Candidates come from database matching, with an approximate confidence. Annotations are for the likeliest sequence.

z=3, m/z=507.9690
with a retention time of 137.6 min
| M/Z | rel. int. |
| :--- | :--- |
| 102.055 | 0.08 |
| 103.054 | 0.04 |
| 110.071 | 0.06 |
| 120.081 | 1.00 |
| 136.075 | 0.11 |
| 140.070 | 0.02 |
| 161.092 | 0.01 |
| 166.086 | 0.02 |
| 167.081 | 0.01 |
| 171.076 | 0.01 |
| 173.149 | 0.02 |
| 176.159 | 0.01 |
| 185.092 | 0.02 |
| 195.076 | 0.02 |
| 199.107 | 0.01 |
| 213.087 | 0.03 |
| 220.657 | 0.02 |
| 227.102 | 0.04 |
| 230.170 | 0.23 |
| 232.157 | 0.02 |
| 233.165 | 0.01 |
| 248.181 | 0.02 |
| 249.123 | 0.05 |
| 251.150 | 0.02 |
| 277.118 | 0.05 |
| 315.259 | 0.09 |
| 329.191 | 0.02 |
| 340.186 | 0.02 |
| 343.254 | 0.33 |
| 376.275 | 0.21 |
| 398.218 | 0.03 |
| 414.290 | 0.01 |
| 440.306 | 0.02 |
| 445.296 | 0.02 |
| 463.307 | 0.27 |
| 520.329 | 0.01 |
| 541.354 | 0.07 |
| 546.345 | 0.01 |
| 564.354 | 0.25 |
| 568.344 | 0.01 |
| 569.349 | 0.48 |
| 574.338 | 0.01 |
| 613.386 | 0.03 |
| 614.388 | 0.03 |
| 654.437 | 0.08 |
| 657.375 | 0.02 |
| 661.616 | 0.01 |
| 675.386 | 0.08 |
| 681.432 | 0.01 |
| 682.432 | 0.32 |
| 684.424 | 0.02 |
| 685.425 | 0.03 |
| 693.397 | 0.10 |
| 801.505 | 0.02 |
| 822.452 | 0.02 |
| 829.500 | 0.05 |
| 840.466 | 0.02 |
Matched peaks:
m/z 376.275: y1 +K[+229.1629]
m/z 463.307: y2 +S
m/z 232.157: y2²⁺
m/z 564.354: y3 +T
m/z 693.397: y4 +E
m/z 840.466: y5 +F
m/z 343.254: b1 +[+229.1629]-L
m/z 440.306: b2 +P
m/z 569.349: b3 +E
m/z 682.432: b4 +L
m/z 829.500: b5 +F
m/z 445.296: y2-H2O
m/z 546.345: y3-H2O
m/z 675.386: y4-H2O
m/z 822.452: y5-H2O
m/z 315.259: a1
m/z 541.354: a3
m/z 654.437: a4
m/z 801.505: a5
m/z 199.107: internal-PE-CO
m/z 227.102: internal-PE
m/z 249.123: internal-FE-CO
m/z 277.118: internal-FE
m/z 340.186: internal-PEL
m/z 102.055: imm(E)
m/z 120.081: imm(F)
m/z 230.170: tag ion
Peptide call: [+229.1629]-LPELFETSK[+229.1629], very high
Modified residues: a TMT 6/10/11-plex tag on the N-terminus and a TMT 6/10/11-plex tag on K9 | Monoisotopic mass: 1520.8856 Da | Bond coverage: 8 of 8 | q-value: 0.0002 | Protein's organism: Mus musculus | Precursor neutral mass: 1520.885 Da | Order taken from the database: none

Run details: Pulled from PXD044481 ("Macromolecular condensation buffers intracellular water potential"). The sample was taken from Mus musculus. Sample conditions: material: primary lung fibroblasts; tmt channels: control, hypoosmotic, hyperosmotic, low temperature, high temperature (duplicates) mixed in one run. The peptides result from digestion with trypsin. For these measurements the instrument was Q Exactive and fragmentation was done by HCD.